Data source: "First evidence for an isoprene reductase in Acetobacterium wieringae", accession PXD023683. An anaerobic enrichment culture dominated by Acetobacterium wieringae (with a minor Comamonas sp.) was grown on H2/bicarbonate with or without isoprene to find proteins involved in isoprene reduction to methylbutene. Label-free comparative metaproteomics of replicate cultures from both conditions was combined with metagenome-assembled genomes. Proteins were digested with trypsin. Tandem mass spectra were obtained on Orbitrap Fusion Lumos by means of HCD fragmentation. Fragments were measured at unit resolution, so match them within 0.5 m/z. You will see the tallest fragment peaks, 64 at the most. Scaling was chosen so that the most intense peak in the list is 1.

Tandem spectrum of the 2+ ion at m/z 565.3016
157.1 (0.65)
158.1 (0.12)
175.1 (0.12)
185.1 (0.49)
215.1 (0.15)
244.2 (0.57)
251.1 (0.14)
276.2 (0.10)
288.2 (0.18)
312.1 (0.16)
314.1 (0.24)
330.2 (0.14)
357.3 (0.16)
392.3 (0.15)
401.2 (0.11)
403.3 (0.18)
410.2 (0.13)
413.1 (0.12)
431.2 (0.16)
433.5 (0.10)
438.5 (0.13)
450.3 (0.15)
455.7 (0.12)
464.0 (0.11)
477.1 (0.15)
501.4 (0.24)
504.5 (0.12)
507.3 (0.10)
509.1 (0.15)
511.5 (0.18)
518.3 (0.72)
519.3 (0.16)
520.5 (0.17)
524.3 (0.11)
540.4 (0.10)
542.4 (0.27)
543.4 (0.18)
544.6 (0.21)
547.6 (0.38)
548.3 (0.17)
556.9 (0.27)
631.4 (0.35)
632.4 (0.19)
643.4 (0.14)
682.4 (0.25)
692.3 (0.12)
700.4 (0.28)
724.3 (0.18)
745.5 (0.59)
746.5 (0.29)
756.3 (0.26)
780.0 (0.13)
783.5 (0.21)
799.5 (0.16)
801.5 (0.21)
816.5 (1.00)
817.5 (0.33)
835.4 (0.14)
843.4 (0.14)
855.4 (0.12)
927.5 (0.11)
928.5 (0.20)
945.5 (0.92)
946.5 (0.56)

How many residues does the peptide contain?
The peptide has 10 residues.

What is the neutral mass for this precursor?
The calculation (m/z − 1.00728) × 2 returns 1128.589 Da.

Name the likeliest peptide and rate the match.
1. ALEANLNQTR [99%]

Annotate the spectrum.
157.1 a2 or y1-H2O; 175.1 y1; 185.1 b2; 276.2 y2; 314.1 b3; 357.3 a4; 518.3 y4; 519.3 y4 M+1; 631.4 y5; 632.4 y5 M+1; 745.5 y6; 746.5 y6 M+1; 816.5 y7; 817.5 y7 M+1; 927.5 a9 or y8-H2O; 945.5 y8; 946.5 y8 M+1

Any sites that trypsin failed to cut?
None present.

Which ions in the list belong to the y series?
y1, y2, y4, y5, y6, y7 and y8.

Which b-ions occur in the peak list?
b2 and b3.

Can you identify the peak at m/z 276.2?
The m/z 276.2 peak is y2, meaning the last 2 residues (TR), charge 1+.